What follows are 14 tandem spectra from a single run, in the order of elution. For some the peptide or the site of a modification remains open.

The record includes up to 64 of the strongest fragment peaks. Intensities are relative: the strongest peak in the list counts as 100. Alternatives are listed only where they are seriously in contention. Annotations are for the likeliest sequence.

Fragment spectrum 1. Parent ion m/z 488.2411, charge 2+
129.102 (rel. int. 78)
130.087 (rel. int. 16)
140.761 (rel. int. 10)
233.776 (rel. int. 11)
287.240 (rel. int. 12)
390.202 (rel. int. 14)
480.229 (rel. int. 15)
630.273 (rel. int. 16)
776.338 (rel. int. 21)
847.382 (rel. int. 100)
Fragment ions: 390.20: y3 | 776.34: y6 | 847.38: y7 | 129.10: y1-H2O | 130.09: y1-NH3 | 630.27: y5-NH3
Peptide: KAEQENEK - 0.90
Modifications: none; Error: +0.8 ppm; Species: Homo sapiens

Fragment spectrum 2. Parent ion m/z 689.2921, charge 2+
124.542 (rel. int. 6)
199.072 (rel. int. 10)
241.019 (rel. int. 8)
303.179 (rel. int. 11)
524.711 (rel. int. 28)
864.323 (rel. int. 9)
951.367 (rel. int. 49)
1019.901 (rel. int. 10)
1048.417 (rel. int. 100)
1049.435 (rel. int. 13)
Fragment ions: 303.18: y2 | 864.32: y7 | 951.37: y8 | 1048.42: y9 | 524.71: y9(2+) | 199.07: b2-H2O
Peptide: ESLPSEDDSDQR - 0.90
Modifications: none; Error: +0.3 ppm; Species: Homo sapiens

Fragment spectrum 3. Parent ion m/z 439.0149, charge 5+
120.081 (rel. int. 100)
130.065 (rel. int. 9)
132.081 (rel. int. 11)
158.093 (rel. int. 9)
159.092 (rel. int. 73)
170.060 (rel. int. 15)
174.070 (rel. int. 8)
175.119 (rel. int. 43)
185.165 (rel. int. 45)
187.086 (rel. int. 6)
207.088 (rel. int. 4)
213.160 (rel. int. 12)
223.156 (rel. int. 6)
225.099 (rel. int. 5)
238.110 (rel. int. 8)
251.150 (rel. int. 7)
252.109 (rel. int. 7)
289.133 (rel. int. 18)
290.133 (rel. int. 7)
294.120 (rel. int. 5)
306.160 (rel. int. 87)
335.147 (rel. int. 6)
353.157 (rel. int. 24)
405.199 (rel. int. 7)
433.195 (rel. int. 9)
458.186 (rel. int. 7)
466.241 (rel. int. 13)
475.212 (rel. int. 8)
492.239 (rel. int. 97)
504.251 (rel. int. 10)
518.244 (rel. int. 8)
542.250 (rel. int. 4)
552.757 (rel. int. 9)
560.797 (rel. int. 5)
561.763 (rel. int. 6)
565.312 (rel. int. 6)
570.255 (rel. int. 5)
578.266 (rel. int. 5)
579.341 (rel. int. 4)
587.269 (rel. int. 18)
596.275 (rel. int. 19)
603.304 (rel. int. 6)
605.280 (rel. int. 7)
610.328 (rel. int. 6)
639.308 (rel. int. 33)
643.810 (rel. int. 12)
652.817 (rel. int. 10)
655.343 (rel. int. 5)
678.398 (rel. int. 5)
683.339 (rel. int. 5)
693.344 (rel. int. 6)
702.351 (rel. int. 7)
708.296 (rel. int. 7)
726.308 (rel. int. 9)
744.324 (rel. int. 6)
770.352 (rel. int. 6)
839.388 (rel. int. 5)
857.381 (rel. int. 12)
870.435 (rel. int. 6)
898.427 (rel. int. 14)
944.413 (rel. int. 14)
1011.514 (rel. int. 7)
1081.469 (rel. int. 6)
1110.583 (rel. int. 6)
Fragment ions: 175.12: y1 | 306.16: y2 | 492.24: y3 | 639.31: y4 | 770.35: y5 | 857.38: y6 | 944.41: y7 | 1081.47: y8 | 213.16: b2 | 565.31: b5 | 678.40: b6 | 1110.58: b10 | 158.09: y1-NH3 | 289.13: y2-NH3 | 475.21: y3-NH3 | 238.11: y3-NH3(2+) | 702.35: b13-H2O(2+) | 185.17: a2 | 207.09: internal HS-H2O | 223.16: internal HI-CO | 225.10: internal HS | 251.15: internal HI | 252.11: internal NH | 335.15: internal TNH-H2O | 353.16: internal TNH | 433.20: internal HTGH | 466.24: internal LTNH | 120.08: imm F | 159.09: imm W
Peptide: VLTNHIHTGHHSSMFWMR - 0.99
Modifications: none; Error: +0.8 ppm; Species: Homo sapiens

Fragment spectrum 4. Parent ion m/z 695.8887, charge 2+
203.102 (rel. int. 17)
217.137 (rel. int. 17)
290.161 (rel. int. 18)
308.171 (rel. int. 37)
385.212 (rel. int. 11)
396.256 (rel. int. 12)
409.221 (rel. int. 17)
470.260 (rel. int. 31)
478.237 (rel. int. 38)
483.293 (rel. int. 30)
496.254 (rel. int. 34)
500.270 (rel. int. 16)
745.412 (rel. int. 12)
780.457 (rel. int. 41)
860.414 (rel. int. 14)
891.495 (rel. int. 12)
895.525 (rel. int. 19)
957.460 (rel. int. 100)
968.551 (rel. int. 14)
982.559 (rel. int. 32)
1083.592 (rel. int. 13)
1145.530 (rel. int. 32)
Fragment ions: 203.10: y2 | 500.27: y5 | 895.53: y9 | 982.56: y10 | 1083.59: y11 | 308.17: b3 | 409.22: b4 | 496.25: b5 | 891.50: b9 | 385.21: y4-H2O | 780.46: y8-H2O | 290.16: b3-H2O | 478.24: b5-H2O | 745.41: b8-H2O
Peptide: GIHTSPLGKPSLSP - 0.90
Modifications: none; Error: +0.9 ppm; Species: Homo sapiens

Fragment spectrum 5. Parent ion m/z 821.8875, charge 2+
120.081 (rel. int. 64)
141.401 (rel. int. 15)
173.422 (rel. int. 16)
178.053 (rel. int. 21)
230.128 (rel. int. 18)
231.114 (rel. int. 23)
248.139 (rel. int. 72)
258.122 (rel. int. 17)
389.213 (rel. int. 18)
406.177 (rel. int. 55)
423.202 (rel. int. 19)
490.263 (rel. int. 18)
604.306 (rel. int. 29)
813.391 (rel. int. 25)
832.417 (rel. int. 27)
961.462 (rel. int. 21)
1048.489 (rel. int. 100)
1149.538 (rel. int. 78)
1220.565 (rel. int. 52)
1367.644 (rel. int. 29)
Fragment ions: 389.21: y3 | 490.26: y4 | 604.31: y5 | 832.42: y7 | 961.46: y8 | 1048.49: y9 | 1149.54: y10 | 1220.57: y11 | 1367.64: y12 | 423.20: b3 | 258.12: b2-H2O | 406.18: b3-NH3 | 248.14: a2 | 120.08: imm F
Peptide: QFFATSEDLNTNQK - 0.99
Modifications: none; Error: -1.8 ppm; Species: Homo sapiens

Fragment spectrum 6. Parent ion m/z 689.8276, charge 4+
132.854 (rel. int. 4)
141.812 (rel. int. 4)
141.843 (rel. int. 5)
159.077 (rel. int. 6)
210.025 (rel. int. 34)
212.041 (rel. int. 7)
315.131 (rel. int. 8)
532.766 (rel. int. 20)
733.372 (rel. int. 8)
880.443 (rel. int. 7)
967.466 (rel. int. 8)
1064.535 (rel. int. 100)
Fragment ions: 1064.54: y9 | 532.77: y9(2+) | 159.08: b2
Peptide: GTAVSNSLNILDDDYNGQAKC(cam)MLEK - 0.60; another sequence or form - 0.40

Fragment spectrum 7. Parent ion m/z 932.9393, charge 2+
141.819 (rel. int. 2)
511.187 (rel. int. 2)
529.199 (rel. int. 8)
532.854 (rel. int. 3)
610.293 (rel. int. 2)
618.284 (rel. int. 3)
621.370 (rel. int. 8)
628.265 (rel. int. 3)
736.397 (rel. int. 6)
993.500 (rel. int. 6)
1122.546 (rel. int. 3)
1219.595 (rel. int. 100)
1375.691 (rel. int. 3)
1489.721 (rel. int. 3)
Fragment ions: 1219.60: y11 | 610.29: y11(2+) | 1375.69: y12 | 1489.72: y13
Peptide: M(ox)LDNRKMGDMPEINGK - 0.55; another sequence or form - 0.45

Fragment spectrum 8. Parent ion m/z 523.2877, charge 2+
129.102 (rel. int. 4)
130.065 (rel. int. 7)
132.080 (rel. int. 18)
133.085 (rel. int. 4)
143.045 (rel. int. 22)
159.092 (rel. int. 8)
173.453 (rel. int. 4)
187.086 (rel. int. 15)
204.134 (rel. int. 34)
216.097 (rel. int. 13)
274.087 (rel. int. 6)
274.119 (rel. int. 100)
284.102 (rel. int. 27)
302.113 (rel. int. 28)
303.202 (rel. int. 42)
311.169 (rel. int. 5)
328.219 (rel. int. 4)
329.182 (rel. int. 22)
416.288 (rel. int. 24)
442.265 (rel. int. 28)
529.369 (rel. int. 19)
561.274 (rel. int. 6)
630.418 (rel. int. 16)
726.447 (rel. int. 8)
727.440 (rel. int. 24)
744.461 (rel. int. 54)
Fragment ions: 204.13: y2 | 303.20: y3 | 416.29: y4 | 529.37: y5 | 630.42: y6 | 744.46: y7 | 302.11: b2 | 129.10: y1-H2O | 726.45: y7-H2O | 727.44: y7-NH3 | 284.10: b2-H2O | 274.12: a2 | 216.10: internal NT | 311.17: internal NTL-H2O | 329.18: internal NTL | 442.27: internal NTLI | 159.09: imm W
Peptide: DWNTLIVGK - 0.99
Modifications: none; Error: +0.4 ppm; Species: Homo sapiens

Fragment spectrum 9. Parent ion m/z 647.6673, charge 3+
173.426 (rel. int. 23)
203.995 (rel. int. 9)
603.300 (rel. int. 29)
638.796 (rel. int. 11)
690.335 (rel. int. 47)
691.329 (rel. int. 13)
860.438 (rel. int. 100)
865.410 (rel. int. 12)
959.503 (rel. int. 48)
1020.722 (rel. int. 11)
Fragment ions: 603.30: y5 | 690.34: y6 | 860.44: y8 | 959.50: y9 | 865.41: b9-H2O
Peptide: NPLDIDASGVVGLSFSGHR - 0.60; another sequence or form - 0.40

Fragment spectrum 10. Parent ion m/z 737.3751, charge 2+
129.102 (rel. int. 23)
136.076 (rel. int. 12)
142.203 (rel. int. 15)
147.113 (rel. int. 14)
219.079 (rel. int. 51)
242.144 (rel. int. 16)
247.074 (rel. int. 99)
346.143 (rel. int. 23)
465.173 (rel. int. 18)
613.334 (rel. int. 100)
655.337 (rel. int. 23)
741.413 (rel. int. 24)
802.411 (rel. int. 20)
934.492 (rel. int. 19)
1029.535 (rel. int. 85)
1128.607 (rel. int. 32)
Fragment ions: 147.11: y1 | 655.34: y5 | 802.41: y6 | 1029.54: y8 | 1128.61: y9 | 247.07: b2 | 346.14: b3 | 129.10: y1-H2O | 219.08: a2
Peptide: DMVVNLFHELEK - 0.99
Modifications: none; Error: +1.6 ppm; Species: Homo sapiens

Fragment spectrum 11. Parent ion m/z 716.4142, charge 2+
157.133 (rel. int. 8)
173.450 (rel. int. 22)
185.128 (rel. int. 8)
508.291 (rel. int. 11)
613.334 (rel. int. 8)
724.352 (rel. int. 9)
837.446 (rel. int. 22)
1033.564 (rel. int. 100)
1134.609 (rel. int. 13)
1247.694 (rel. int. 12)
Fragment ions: 508.29: y4 | 724.35: y6 | 837.45: y7 | 1033.56: y9 | 1134.61: y10 | 1247.69: y11 | 185.13: b2 | 157.13: a2
Peptide: AILTPVLTDFSVR - 0.99
Modifications: none; Error: +0.4 ppm; Species: Homo sapiens

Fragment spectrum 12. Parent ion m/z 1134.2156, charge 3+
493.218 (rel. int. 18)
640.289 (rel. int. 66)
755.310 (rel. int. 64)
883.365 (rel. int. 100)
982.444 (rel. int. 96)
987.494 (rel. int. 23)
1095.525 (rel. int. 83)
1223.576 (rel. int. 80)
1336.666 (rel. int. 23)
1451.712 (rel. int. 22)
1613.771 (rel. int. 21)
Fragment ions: 493.22: y4 | 640.29: y5 | 755.31: y6 | 883.37: y7 | 982.44: y8 | 1095.53: y9 | 1223.58: y10 | 1336.67: y11 | 1613.77: y13 | 987.49: b8
Peptide: LEEVC(cam)LKDPMSVADSLYNLQLVQDFC(cam)ASR - 0.90
Modifications: carbamidomethylation on C5 and carbamidomethylation on C26; Error: +3.0 ppm; Species: Homo sapiens

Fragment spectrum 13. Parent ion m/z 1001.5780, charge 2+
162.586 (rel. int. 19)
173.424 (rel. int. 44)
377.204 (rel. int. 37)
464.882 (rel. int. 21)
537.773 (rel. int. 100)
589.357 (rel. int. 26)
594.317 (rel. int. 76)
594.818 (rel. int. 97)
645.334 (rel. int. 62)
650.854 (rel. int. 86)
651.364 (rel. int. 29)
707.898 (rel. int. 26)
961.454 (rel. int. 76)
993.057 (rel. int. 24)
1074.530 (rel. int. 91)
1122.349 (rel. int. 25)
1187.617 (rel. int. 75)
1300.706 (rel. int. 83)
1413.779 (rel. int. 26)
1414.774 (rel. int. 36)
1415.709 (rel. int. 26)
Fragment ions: 377.20: y3 | 589.36: y5 | 645.33: b5 | 961.45: b8 | 1074.53: b9 | 537.77: b9(2+) | 1187.62: b10 | 594.32: b10(2+) | 1300.71: b11 | 650.85: b11(2+) | 1413.78: b12 | 993.06: precursor-NH3(2+) | 594.82: b10(2+)+i | 1414.77: b12+i
Peptide: RYIPDAMNLILLLVTEK - 0.90
Modifications: none; Error: +4.1 ppm; Species: Homo sapiens

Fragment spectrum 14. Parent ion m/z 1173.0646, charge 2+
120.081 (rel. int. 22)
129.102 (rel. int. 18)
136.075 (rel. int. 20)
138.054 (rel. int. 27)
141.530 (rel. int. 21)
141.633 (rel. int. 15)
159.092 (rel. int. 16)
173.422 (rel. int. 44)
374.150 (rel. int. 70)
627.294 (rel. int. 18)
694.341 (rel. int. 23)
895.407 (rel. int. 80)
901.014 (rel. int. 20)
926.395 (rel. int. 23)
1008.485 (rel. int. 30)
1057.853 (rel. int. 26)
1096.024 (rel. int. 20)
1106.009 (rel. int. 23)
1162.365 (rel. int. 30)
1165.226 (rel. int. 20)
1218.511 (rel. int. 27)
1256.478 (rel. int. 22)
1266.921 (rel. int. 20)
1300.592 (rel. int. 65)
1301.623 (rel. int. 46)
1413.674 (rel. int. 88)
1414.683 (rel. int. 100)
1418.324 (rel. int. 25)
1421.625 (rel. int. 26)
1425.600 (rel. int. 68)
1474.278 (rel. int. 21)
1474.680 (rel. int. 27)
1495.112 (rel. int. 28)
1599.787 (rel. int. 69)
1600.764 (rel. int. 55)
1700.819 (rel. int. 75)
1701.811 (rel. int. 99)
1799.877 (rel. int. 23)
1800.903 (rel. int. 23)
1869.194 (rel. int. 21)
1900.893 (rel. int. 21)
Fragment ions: 694.34: y5 | 895.41: y7 | 1008.49: y8 | 1300.59: y10 | 1413.67: y11 | 1599.79: y13 | 1700.82: y14 | 1799.88: y15 | 374.15: b3 | 627.29: b6-H2O | 120.08: imm F | 136.08: imm Y | 159.09: imm W | 1414.68: y11+i | 1701.81: y14+i
Peptide: MNQATVTSVLEYLSNWFGER - 0.90
Modifications: none; Error: -0.5 ppm; Species: Homo sapiens

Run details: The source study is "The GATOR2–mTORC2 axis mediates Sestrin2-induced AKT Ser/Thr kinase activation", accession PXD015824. Species: Homo sapiens. Recorded for this sample: strain: HepG2; material: cell lysate; extract: anti-Flag pull-down; time: 24 h after adenovirus. The proteins were cleaved with trypsin. The spectra come from Orbitrap Fusion, and fragmentation was by HCD.